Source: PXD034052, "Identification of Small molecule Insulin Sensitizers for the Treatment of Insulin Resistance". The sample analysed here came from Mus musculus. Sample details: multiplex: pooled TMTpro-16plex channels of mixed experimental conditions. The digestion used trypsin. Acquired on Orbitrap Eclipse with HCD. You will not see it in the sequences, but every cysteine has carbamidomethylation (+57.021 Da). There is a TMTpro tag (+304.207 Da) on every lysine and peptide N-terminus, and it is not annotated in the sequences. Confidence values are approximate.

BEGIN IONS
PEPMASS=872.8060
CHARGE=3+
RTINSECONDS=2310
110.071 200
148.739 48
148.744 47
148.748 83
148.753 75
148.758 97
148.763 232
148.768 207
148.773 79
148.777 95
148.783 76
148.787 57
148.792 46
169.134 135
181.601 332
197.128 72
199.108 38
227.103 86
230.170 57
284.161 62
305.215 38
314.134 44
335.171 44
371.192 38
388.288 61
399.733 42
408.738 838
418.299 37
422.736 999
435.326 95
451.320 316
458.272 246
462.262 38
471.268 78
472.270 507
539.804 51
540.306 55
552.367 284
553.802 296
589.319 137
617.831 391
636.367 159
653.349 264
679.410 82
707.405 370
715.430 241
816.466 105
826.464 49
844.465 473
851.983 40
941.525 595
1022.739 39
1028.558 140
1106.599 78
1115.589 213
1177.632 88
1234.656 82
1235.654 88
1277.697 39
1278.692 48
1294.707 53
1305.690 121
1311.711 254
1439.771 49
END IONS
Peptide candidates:
1. LW[+31.9898]AHVYAGAPVSSPEYTK (0.90)
Mods: dioxidation on W2; Formula: C109[13C]14H184N24[15N]4O34; Theoretical neutral mass: 2615.3881 Da; Precursor error: +3.1 ppm; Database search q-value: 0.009; Source protein: Ubiquitin-conjugating enzyme E2 K (Ube2k, P61087); Residues: 147-164; Taxon: Mus musculus; Precursor neutral mass: 2615.396 Da
Fragment assignments: 422.736 b4++, 941.525 y5, 472.270 b5++, 844.465 b4, 617.831 b8++, 707.405 b3, 451.320 y1, 553.802 b6++, 552.367 y2, 653.349 b9++, 1311.711 y9, 715.430 y3, 1115.589 y7, 110.071 immonium H, 636.367 b2, 1028.558 y6, 589.319 b7++, 169.134 int. PV-CO, 1305.690 b9, 816.466 a4, 1235.654 b8 iso1, 1177.632 b7, 227.103 int. PE, 1234.656 b8, 679.410 a3, 471.268 y5++, 1106.599 b6, 197.128 int. PV, 284.161 int. PVS, 1439.771 y11, 826.464 y4-H2O, 1278.692 a9 iso1, 314.134 int. SPE, 1277.697 a9, 305.215 tag ion, 462.262 y5-H2O++, 371.192 int. PVSS, 199.108 int. PE-CO, 418.299 b1